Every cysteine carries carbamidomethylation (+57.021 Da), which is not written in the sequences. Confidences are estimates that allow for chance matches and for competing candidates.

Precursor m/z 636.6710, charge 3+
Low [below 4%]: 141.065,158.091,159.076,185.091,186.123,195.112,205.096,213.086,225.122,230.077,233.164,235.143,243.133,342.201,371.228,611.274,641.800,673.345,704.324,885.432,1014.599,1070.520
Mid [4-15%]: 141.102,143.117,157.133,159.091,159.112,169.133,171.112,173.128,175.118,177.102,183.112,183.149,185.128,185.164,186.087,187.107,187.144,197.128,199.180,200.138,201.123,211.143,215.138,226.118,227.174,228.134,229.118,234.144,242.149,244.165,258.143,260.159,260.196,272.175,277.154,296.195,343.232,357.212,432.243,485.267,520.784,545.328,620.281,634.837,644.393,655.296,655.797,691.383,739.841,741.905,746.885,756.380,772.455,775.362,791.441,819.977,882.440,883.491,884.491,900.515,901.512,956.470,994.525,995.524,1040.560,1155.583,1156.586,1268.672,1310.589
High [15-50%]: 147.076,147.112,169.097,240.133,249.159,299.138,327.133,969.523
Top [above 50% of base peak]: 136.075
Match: YYVTIIDAPGHRDFIK, very high, 99%
Modifications: none | Chemical formula: C90H134N22O24 | Theoretical neutral mass: 1906.9941 Da | Intensity explained: 33% | Order not shown by the fragments: P9-F14
Fragment matches:
mz,ion
136.075,Imm-Y
147.112,y1
226.118,int(APG)
260.196,y2
299.138,a2
327.133,b2
342.201,int(IID)
485.267,y8++
520.784,y9++
634.837,y11++
691.383,y12++
741.905,y13++
791.441,y14++
969.523,y8
1040.560,y9
1155.583,y10
1156.586,y10 M+1
1268.672,y11

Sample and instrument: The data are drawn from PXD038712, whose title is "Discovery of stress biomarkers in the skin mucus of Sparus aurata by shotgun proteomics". Organism(s): Sparus aurata. Proteolytic enzyme: trypsin. Instrument used: Q Exactive.